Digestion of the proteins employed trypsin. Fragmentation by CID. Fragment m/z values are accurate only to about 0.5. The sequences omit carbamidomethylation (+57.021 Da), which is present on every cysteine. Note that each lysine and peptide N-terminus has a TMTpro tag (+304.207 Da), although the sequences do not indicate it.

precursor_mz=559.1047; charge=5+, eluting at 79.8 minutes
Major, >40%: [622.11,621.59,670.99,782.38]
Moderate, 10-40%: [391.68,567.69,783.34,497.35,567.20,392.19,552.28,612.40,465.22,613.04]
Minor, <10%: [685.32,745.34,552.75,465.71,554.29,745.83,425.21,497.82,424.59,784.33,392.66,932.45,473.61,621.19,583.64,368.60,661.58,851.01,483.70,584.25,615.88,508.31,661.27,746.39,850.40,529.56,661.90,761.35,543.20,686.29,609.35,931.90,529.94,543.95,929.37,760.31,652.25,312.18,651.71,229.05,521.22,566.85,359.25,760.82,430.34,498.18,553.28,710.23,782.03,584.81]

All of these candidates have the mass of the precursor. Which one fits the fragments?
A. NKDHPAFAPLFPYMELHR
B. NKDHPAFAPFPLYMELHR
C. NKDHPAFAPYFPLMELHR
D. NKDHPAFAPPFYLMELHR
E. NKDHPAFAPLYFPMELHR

E, that is, NKDHPAFAPLYFPMELHR. Count of matched b and y ions: 21 for A, 19 for B, 19 for C, 18 for D and 27 for E.

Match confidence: 99%
Ions assigned: y_2+ at 312.18, y_6++ at 391.68, y_3+ at 425.21, y_7++ at 465.22, b_4++ at 552.28, y_4+ at 554.29, b_10+++ at 567.69, b_11+++ at 622.11, b_12+++ at 670.99, y_5+ at 685.32, y_5+ iso1 at 686.29, b_8++ at 745.34, y_6+ at 782.38, y_6+ iso1 at 783.34, y_7+ at 929.37